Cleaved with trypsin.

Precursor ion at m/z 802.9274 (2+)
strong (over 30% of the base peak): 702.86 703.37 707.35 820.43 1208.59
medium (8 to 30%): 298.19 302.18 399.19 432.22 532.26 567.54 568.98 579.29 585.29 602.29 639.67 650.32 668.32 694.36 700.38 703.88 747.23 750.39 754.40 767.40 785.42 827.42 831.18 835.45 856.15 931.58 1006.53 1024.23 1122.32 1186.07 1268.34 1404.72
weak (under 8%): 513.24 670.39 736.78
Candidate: SLPVSDSVLGAFEQR
Probability correct: 99%
Modified residues: none; Molecular formula: C70H113N19O24; Calculated mass: 1603.8206 Da; Explained intensity: 69%; Observed mass: 1603.840 Da; Order not fixed by the main ion series: S1-L2, P3-V4, S5-D6, S7-V8, E13-R15
Ion assignments: 432.22 y3 +EQR, 579.29 y4 +F, 650.32 y5 +A, 707.35 y6 +G, 820.43 y7 +L, 1006.53 y9 +SV, 1208.59 y11 +SD, 1404.72 y13 +PV, 702.86 y13^2, 785.42 b8, 694.36 y13-NH3^2, 750.39 y14-H2O^2, 668.32 b7-H2O, 767.40 b8-H2O, 399.19 PVSD internal, 585.29 PVSDSV internal, 703.37 y13^2 13C